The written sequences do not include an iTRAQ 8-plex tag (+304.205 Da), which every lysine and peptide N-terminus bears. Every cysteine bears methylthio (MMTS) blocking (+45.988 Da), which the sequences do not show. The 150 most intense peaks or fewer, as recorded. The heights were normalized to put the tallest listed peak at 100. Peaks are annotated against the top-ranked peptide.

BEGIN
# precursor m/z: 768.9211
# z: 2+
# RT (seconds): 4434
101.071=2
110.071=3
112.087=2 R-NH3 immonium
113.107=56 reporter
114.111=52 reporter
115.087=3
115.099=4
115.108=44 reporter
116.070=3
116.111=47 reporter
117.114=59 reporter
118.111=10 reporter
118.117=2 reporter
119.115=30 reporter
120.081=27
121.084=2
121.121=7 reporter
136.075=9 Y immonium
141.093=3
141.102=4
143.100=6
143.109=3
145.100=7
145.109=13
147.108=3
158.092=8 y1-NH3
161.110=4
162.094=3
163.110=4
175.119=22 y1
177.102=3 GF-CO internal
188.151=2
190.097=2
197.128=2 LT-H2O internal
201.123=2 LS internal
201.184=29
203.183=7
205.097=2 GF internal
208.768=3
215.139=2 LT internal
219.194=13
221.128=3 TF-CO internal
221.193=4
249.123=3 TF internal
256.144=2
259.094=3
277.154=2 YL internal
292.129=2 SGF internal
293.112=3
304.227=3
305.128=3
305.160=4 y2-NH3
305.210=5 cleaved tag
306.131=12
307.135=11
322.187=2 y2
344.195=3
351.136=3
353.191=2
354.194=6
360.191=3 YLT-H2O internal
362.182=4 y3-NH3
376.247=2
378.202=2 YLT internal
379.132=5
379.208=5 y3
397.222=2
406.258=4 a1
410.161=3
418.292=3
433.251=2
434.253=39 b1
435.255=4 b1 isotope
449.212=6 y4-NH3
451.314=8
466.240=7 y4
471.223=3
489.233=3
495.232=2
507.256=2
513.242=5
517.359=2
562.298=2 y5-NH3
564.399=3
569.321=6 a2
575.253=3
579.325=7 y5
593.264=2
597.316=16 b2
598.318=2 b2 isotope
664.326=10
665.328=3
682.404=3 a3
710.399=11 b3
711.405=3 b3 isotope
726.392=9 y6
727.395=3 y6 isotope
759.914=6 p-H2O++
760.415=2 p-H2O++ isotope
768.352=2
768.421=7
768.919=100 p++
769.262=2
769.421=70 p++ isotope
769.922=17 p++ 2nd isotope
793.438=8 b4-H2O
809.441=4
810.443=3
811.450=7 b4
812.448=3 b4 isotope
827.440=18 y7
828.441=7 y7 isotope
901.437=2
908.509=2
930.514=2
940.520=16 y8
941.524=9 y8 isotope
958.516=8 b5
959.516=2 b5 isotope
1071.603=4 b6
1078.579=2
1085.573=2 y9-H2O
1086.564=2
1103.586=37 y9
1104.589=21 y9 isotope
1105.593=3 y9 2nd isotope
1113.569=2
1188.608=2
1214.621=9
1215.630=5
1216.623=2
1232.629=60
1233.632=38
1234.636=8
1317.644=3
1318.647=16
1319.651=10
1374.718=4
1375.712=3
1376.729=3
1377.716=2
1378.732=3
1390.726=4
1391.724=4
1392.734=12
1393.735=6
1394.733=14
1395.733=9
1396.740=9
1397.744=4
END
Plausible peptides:
1. EYLTFLSGFR (near certain)
Mods: only the fixed ones
Elemental formula: C66[13C]7H109N16[15N]O19
Calculated mass: 1535.8291 Da
Bonds covered: 9 of 9
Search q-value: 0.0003
Order not shown by the fragments: none

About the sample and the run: organism=Triticum aestivum. The sample: strain: near-isogenic line pair qDSI.4B.1-8; material: flag leaf; time: 7 days after anthesis; fraction: 8. The peptides result from digestion with trypsin. Source instrument: Q Exactive HF.